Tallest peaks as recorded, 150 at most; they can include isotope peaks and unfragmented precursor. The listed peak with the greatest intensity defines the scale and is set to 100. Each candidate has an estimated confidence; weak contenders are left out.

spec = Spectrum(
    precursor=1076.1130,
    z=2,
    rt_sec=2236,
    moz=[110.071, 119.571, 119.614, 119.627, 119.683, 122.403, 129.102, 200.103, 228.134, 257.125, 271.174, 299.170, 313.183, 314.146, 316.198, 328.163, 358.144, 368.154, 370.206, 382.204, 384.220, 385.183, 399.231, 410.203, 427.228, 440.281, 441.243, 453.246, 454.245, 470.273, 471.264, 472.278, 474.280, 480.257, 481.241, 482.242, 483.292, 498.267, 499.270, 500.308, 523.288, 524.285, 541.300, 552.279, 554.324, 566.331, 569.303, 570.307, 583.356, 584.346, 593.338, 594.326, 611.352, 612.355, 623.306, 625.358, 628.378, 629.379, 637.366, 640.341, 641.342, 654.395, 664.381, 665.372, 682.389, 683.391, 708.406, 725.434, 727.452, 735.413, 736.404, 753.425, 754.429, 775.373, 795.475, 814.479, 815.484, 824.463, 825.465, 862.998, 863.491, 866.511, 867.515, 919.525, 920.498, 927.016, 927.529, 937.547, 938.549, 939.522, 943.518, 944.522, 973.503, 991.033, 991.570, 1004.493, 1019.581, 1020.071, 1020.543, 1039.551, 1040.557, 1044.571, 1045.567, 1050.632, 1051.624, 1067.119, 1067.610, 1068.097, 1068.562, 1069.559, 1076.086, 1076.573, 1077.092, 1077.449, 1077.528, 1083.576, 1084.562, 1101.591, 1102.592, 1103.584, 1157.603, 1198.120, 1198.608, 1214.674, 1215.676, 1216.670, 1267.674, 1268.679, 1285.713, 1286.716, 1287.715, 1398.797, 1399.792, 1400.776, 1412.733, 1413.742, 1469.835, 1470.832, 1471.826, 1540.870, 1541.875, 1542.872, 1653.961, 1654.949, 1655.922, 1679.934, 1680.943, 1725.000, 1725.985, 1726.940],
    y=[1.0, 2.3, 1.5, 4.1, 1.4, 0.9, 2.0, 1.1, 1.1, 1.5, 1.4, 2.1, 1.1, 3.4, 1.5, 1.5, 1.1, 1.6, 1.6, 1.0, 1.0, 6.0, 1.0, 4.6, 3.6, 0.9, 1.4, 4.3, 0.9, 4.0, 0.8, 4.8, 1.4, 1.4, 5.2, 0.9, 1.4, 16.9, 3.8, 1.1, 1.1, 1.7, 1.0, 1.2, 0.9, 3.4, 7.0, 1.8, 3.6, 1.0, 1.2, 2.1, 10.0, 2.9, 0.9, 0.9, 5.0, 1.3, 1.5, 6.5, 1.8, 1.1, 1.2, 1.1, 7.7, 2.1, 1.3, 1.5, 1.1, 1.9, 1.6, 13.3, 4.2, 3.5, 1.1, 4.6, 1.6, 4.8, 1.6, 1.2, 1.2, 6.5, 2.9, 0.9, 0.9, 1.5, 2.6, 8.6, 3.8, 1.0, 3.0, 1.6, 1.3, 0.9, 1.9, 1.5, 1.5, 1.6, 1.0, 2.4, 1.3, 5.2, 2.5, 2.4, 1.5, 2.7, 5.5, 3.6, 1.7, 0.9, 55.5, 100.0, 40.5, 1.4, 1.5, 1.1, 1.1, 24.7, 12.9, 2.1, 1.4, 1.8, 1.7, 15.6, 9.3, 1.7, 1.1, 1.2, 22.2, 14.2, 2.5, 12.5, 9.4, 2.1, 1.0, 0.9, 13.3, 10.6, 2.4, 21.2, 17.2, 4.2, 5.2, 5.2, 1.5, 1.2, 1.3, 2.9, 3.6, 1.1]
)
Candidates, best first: {"IGGAQAIAALALGTESVRPVEK": "99%"}
Modifications: none
Formula: C94H163N27O30
Error: +2.6 ppm
Share of listed intensity explained: 52%
Cleavages seen: 16 of 21
Organism: Akkermansia muciniphila
Stretches of unproven order: I1-G3, P19-K22
Fragment annotation: y1-H2O+ = 129.102 | AQ internal = 200.103 | b3+ = 228.134 | GAQ internal = 257.125 | a4+ = 271.174 | b4+ = 299.170 | GGAQ internal = 314.146 | GAQA internal = 328.163 | b5-NH3+ = 410.203 | b5+ = 427.228 | a6+ = 470.273 | y4+ = 472.278 | b6-H2O+ = 480.257 | b6-NH3+ = 481.241 | b6-NH3+ isotope = 482.242 | b6+ = 498.267 | b6+ isotope = 499.270 | a7+ = 583.356 | b7-H2O+ = 593.338 | b7-NH3+ = 594.326 | b7+ = 611.352 | b7+ isotope = 612.355 | y5+ = 628.378 | y5+ isotope = 629.379 | a8+ = 654.395 | b8-H2O+ = 664.381 | b8+ = 682.389 | b8+ isotope = 683.391 | a9+ = 725.434 | y6+ = 727.452 | y14++ = 735.413 | b9-NH3+ = 736.404 | b9+ = 753.425 | b9+ isotope = 754.429 | y7+ = 814.479 | y7+ isotope = 815.484 | y17++ = 862.998 | b10+ = 866.511 | b10+ isotope = 867.515 | b11+ = 937.547 | b11+ isotope = 938.549 | y8+ = 943.518 | y8+ isotope = 944.522 | y9+ = 1044.571 | y9+ isotope = 1045.567 | b12+ = 1050.632 | y10-H2O+ = 1083.576 | y10-NH3+ = 1084.562 | y10+ = 1101.591 | y10+ isotope = 1102.592 | y11+ = 1214.674 | y11+ isotope = 1215.676 | y11+ 2nd isotope = 1216.670 | y12-NH3+ = 1268.679 | y12+ = 1285.713 | y12+ isotope = 1286.716 | y12+ 2nd isotope = 1287.715 | y13+ = 1398.797 | y13+ isotope = 1399.792 | y14+ = 1469.835 | y14+ isotope = 1470.832 | y14+ 2nd isotope = 1471.826 | y15+ = 1540.870 | y15+ isotope = 1541.875 | y15+ 2nd isotope = 1542.872 | y16+ = 1653.961 | b18+ = 1679.934 | b18+ isotope = 1680.943 | y17+ = 1725.000

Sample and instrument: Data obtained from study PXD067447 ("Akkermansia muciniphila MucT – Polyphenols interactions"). The sample originates from Akkermansia muciniphila ATCC BAA-835. For digestion, trypsin was used. MS/MS on Orbitrap Exploris 480, fragmentation by HCD.